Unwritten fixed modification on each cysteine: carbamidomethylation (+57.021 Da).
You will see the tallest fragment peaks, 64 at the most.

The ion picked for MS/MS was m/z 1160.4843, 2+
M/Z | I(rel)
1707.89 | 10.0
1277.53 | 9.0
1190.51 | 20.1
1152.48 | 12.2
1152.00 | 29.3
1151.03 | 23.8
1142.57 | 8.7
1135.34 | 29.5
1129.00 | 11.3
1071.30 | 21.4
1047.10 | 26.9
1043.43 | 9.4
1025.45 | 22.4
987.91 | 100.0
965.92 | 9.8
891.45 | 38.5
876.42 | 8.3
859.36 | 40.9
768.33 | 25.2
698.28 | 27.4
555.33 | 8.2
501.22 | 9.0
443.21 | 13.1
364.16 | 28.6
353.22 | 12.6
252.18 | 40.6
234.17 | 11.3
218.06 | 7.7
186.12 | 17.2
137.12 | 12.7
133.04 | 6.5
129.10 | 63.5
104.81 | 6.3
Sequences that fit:
#1 CGKPPCEVDSPSFPCTHCGK | 90%
Molecular formula: C95H146N28O32S4
Calculated monoisotopic mass: 2318.9541 Da
Precursor error: -0.0 ppm
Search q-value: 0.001
Protein: Zinc finger protein 512B (ZNF512B, Q96KM6)
Organism: Homo sapiens
Observed mass: 2318.954 Da
Stretches of unproven order: C1-G2, P5-D9, P11-F13, P14-T16, C18-K20
Interpreted peaks:
129.10	y1-H2O
133.04	a1
186.12	y2-H2O
218.06	b2
364.16	y3
443.21	b4
501.22	y4
859.36	y7
987.91	y17++
1043.43	b9
1190.51	y10
1277.53	y11

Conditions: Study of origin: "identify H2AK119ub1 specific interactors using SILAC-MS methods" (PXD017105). The sample analysed here came from Homo sapiens. Recorded for this sample: strain: HEK293T; material: nuclear extract pull-down; extract: mononucleosome pull-down, in-gel digest; bait: H2AK119ub1 mononucleosome and unmodified H2A mononucleosome mixed. Digestion was done with trypsin. Instrument: Q Exactive, HCD.